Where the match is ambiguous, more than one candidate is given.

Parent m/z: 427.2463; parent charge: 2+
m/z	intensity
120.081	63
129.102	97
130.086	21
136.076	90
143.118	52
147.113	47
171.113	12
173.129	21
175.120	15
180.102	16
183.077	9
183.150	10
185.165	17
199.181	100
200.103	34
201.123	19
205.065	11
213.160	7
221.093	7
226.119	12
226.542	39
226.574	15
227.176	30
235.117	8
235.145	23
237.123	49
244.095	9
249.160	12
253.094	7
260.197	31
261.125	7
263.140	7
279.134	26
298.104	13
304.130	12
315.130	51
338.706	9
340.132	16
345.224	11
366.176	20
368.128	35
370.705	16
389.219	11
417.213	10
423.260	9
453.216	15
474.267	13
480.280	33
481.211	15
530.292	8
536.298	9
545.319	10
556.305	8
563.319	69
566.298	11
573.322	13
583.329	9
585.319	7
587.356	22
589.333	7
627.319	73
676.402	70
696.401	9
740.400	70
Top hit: ILM[Oxidation]GYIK (prob. 0.99)
Calculated monoisotopic mass: 852.4779 Da
Error: +0.2 ppm
Backbone bonds with an ion: 6 of 6
Species: Fervidobacterium pennivorans
Measured neutral mass: 852.478 Da
Fragment matches:
- y1-H2O, 129.102
- y1-NH3, 130.086
- imm. Y, 136.076
- y1, 147.113
- a2, 199.181
- b2, 227.176
- y2, 260.197
- y6-CH4SO²⁺, 338.706
- internal M[Oxidation]GY, 368.128
- y6²⁺, 370.705
- y3, 423.260
- y4, 480.280
- internal LM[Oxidation]GY, 481.211
- y5-CH4SO, 563.319
- y5, 627.319
- y6-CH4SO, 676.402
- y6, 740.400

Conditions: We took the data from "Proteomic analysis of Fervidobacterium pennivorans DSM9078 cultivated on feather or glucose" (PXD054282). The sample originates from Fervidobacterium pennivorans DSM 9078. Conditions of this sample: strain: DSM 9078; genome: CP003260. Protein cleavage by trypsin. Instrument for these spectra: Orbitrap Exploris 480.